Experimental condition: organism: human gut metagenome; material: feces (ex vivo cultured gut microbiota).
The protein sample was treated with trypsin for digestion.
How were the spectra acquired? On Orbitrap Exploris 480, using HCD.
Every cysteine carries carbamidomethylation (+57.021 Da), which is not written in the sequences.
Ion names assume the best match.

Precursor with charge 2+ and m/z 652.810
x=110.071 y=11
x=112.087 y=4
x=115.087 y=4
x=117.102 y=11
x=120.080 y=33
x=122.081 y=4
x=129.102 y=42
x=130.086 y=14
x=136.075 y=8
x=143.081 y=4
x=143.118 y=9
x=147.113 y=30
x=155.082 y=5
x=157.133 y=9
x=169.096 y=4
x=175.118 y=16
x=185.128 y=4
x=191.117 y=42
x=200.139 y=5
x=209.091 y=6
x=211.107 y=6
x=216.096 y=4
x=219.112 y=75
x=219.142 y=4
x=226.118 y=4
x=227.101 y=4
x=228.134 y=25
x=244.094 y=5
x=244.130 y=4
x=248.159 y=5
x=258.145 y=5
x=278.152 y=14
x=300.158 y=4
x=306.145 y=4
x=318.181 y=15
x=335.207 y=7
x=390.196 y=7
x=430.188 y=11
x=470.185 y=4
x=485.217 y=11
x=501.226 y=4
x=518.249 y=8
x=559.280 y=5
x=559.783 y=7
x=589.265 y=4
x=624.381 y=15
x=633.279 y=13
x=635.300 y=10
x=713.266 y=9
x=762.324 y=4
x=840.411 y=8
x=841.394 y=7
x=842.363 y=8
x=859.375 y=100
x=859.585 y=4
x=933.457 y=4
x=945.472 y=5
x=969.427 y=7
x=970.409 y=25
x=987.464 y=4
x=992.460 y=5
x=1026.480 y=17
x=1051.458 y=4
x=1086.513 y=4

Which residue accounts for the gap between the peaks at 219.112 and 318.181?
The separation is 99.069, consistent with valine (V) at residue mass 99.068.

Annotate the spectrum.
y7: 859.38
b2: 219.11
y1-H2O: 129.10
a2: 191.12
imm. F: 120.08
y1: 147.11
VQ internal: 228.13
y8-NH3: 970.41
b3: 318.18
y1-NH3: 130.09
y5: 633.28
y8-H2O(2+): 485.22
y7(2+): 430.19
PEDQNE internal: 713.27
y7-NH3: 842.36
y4: 518.25
y8-H2O: 969.43
y3: 390.20
PE-H2O internal: 209.09
y2-H2O: 258.15
VQ-CO internal: 200.14
DQ internal: 244.09
PE internal: 227.10
y6: 762.32
y9: 1086.51
DQ-CO internal: 216.10
QPED internal: 470.19
QP internal: 226.12
y4-NH3: 501.23

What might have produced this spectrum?
AFVQPEDQNEK
Assignment confidence: confident
Runners-up: nothing close

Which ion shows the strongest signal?
That's y7 at m/z 859.375, in other words the last 7 residues (PEDQNEK), charge 1+.

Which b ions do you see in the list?
b2 and b3.

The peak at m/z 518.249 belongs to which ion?
What appears at m/z 518.249 is y4, namely the last 4 residues (QNEK), charge 1+.